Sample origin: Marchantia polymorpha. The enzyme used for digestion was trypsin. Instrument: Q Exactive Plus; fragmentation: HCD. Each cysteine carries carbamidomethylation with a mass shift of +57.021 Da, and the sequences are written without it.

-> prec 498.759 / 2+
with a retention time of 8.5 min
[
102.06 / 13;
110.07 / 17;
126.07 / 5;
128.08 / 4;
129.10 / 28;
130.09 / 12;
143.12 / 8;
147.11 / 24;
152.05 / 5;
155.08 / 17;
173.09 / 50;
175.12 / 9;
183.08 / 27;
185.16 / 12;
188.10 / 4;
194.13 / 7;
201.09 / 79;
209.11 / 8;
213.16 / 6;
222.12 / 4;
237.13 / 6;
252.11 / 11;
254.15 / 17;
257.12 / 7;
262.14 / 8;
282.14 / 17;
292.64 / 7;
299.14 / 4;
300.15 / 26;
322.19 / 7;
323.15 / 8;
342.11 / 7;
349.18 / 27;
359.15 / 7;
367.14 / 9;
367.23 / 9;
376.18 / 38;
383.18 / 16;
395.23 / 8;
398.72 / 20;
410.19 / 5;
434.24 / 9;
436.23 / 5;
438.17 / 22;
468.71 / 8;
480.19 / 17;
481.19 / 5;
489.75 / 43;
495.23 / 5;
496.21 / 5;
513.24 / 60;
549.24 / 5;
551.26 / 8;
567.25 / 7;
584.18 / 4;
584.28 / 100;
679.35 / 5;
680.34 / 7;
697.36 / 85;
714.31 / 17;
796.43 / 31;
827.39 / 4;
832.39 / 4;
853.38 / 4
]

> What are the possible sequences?
#1 EAVLAHNDK (prob. 99%)

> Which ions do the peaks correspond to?
102.06 [a1], 110.07 [immonium H], 129.10 [y1-H2O], 130.09 [y1-NH3], 147.11 [y1], 173.09 [a2], 183.08 [b2-H2O], 185.16 [int. VL-CO], 201.09 [b2], 213.16 [int. VL], 252.11 [int. HN], 257.12 [y4²⁺], 262.14 [y2], 282.14 [b3-H2O], 292.64 [y5²⁺], 300.15 [b3], 322.19 [int. LAH], 323.15 [int. AHN], 349.18 [y6²⁺], 359.15 [y3-NH3], 367.14 [int. HND], 376.18 [y3], 395.23 [b4-H2O], 398.72 [y7²⁺], 434.24 [y8²⁺], 438.17 [int. AHND], 489.75 [precursor-H2O²⁺], 495.23 [y4-H2O], 496.21 [y4-NH3], 513.24 [y4], 567.25 [y5-NH3], 584.28 [y5], 679.35 [y6-H2O], 680.34 [y6-NH3], 697.36 [y6], 796.43 [y7], 832.39 [b8-H2O]

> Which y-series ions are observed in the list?
y1, y2, y3, y4, y5, y6, y7 and y8.

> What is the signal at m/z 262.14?
m/z 262.14 = y2; the last 2 residues (DK), charge 1+.